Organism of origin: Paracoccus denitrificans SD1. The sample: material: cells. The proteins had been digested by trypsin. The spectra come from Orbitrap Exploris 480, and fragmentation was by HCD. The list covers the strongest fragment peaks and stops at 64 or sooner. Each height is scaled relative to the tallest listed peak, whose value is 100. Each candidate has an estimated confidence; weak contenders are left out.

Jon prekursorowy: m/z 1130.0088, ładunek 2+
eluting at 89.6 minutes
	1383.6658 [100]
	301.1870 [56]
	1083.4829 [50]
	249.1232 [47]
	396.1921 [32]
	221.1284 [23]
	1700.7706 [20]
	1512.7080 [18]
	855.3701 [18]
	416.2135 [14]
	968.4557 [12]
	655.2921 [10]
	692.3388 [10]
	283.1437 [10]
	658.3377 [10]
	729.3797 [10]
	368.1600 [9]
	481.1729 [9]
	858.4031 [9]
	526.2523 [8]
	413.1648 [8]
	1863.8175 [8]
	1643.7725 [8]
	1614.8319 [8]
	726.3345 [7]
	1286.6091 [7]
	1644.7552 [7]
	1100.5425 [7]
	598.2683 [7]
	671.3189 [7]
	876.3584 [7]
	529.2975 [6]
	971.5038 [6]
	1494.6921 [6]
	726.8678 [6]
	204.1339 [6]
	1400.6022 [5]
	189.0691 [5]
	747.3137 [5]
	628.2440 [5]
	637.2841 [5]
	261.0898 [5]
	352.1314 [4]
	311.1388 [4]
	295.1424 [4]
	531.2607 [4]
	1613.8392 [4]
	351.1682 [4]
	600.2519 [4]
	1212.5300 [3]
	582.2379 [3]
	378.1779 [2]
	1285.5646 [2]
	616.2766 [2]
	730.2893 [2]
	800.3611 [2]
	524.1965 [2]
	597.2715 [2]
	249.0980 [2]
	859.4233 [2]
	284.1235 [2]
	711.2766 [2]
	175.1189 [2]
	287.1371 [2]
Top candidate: TFFYGMEPGEEIEAEIDPGK, secure, 99%
Formula: C102H147N21O35S | Theoretical neutral mass: 2258.0089 Da | Matched intensity: 72% | Taxon: Paracoccus denitrificans | Neutral mass: 2258.003 Da | Order not fixed by the main ion series: T1-F2, G9-E10, I12-E13, G19-K20
Peaks accounted for:
	1383.6658 [100] (y(13))
	301.1870 [56] (y(3))
	1083.4829 [50] (unassigned)
	249.1232 [47] (b(2))
	396.1921 [32] (b(3))
	221.1284 [23] (a(2))
	1700.7706 [20] (y(16))
	1512.7080 [18] (y(14))
	855.3701 [18] (unassigned)
	416.2135 [14] (y(4))
	968.4557 [12] (unassigned)
	655.2921 [10] (int PGEEIE)
	692.3388 [10] (y(13)++)
	283.1437 [10] (int FY-CO)
	658.3377 [10] (y(6))
	729.3797 [10] (y(7))
	368.1600 [9] (int FYG)
	481.1729 [9] (int YGME)
	858.4031 [9] (unassigned)
	526.2523 [8] (int PGEEI)
	413.1648 [8] (int EPGE)
	1863.8175 [8] (y(17))
	1643.7725 [8] (unassigned)
	1614.8319 [8] (unassigned)
	726.3345 [7] (unassigned)
	1286.6091 [7] (y(12))
	1644.7552 [7] (unassigned)
	1100.5425 [7] (y(10))
	598.2683 [7] (b(5)-H2O)
	671.3189 [7] (unassigned)
	876.3584 [7] (b(7))
	529.2975 [6] (y(5))
	971.5038 [6] (y(9))
	1494.6921 [6] (y(14)-H2O)
	726.8678 [6] (unassigned)
	204.1339 [6] (y(2))
	1400.6022 [5] (unassigned)
	189.0691 [5] (int GM)
	747.3137 [5] (b(6))
	628.2440 [5] (unassigned)
	637.2841 [5] (unassigned)
	261.0898 [5] (int ME)
	352.1314 [4] (int YGM)
	311.1388 [4] (int FY)
	295.1424 [4] (int FF)
	531.2607 [4] (unassigned)
	1613.8392 [4] (unassigned)
	351.1682 [4] (unassigned)
	600.2519 [4] (unassigned)
	1212.5300 [3] (unassigned)
	582.2379 [3] (unassigned)
	378.1779 [2] (b(3)-H2O)
	1285.5646 [2] (unassigned)
	616.2766 [2] (b(5))
	730.2893 [2] (unassigned)
	800.3611 [2] (unassigned)
	524.1965 [2] (unassigned)
	597.2715 [2] (unassigned)
	249.0980 [2] (unassigned)
	859.4233 [2] (unassigned)
	284.1235 [2] (int EPG)
	711.2766 [2] (unassigned)
	175.1189 [2] (unassigned)
	287.1371 [2] (unassigned)